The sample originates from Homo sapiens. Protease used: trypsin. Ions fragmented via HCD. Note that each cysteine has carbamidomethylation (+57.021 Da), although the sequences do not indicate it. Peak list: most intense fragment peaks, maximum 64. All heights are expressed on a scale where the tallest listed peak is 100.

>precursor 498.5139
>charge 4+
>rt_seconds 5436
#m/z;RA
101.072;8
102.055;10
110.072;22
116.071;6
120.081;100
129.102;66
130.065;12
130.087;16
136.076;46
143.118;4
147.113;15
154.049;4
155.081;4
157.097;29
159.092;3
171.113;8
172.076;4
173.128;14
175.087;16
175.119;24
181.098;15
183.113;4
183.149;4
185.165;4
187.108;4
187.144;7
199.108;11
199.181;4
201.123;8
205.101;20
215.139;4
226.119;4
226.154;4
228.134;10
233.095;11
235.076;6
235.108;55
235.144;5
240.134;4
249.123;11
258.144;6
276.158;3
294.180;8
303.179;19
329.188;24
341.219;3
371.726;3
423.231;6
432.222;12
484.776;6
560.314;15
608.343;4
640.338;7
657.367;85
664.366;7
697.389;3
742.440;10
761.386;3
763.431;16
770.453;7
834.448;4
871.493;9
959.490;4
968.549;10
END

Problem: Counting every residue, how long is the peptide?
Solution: It has 17 residues.

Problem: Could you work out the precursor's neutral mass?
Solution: It is 1990.026 Da, since (m/z − 1.00728) × 4 gives that value.

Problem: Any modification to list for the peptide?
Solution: Yes. Reportable: oxidation on M4.

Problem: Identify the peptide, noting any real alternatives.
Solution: {"DFSM(+15.99)ADKVLPTIPKEQR": "99%"}

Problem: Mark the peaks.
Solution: imm. Q = 101.072, imm. E = 102.055, imm. F = 120.081, int. PT-CO = 171.113, y1 = 175.119, int. PT-H2O = 181.098, int. TI-CO = 187.144, int. PT = 199.108, int. TI = 215.139, int. PK = 226.154, int. SM(+15.99) = 235.076, a2 = 235.108, int. KE-H2O = 240.134, int. KE = 258.144, y2 = 303.179, y5^2 = 329.188, y3 = 432.222, y8^2 = 484.776, y4 = 560.314, y5-NH3 = 640.338, y5 = 657.367, y6 = 770.453, y7 = 871.493, y8 = 968.549

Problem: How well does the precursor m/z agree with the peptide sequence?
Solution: Calculated m/z: 498.5121; error: +3.6 ppm.

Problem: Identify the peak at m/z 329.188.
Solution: For m/z 329.188, the assignment is y5^2: the last 5 residues (PKEQR), charge 2+.